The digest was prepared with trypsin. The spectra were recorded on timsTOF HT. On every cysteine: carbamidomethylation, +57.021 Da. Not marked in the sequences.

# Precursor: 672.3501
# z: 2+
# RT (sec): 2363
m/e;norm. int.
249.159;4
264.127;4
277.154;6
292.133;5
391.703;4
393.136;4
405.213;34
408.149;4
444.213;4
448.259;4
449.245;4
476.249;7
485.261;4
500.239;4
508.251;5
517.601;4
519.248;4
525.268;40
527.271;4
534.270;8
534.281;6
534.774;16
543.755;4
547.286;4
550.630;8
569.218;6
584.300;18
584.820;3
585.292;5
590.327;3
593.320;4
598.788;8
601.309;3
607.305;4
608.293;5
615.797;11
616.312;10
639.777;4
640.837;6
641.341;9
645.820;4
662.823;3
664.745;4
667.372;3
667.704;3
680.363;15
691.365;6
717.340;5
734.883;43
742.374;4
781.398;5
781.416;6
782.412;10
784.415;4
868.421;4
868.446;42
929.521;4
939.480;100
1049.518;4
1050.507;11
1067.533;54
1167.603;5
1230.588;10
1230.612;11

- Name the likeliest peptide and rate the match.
  IYQASTSELFGK, 0.99

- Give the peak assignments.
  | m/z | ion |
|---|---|
| 939.480 | y9 |
| 1067.533 | y10 |
| 868.446 | y8 |
| 525.268 | y10-H2O^2 |
| 405.213 | b3 |
| 680.363 | y6 |
| 615.797 | y11^2 |
| 1050.507 | y10-NH3 |
| 1230.612 | y11 |
| 534.270 | y10^2 |
| 476.249 | b4 |
| 277.154 | b2 |
| 781.416 | y7 |
| 249.159 | a2 |
| 593.320 | y5 |
| 1049.518 | y10-H2O |